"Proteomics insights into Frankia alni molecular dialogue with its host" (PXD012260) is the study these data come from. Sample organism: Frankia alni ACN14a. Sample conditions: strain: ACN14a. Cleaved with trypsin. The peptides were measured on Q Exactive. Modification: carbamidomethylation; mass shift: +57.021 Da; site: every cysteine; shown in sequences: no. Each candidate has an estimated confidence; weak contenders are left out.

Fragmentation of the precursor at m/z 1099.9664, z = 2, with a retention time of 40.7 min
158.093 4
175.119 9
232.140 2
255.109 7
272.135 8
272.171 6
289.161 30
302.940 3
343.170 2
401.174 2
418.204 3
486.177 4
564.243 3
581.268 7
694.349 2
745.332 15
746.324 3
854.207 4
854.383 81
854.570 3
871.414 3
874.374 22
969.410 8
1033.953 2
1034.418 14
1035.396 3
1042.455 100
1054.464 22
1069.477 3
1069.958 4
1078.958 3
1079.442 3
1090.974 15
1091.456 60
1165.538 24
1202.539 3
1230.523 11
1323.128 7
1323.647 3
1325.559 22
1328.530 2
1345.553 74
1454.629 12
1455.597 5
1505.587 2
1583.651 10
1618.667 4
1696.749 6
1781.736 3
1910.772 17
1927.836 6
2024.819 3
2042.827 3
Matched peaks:
175.119	y1
232.140	y2
289.161	y3
418.204	y4
581.268	y5
694.349	y6
854.383	y7
969.410	y8
1165.538	y10
1325.559	y11
1583.651	y13
1696.749	y14
1042.455	y17^2+
272.135	b2
343.170	b3
745.332	b6
874.374	b7
1034.418	b8
1230.523	b10
1345.553	b11
1505.587	b12
1618.667	b13
1781.736	b14
1910.772	b15
2024.819	b17
158.093	y1-17
401.174	y4-17
564.243	y5-17
1033.953	y17-17^2+
255.109	b2-17
486.177	b4-17
1328.530	b11-17
1090.974	precursor-18^2+
1091.456	precursor-17^2+
Best candidate: DRACIEECPVDCIYEGGR [99%]
Elemental formula: C88H139N27O33S3
Precursor mass error: -0.4 ppm
Protein's organism: Frankia alni
Measured neutral mass: 2197.918 Da
Residues the ladder does not order: P9-V10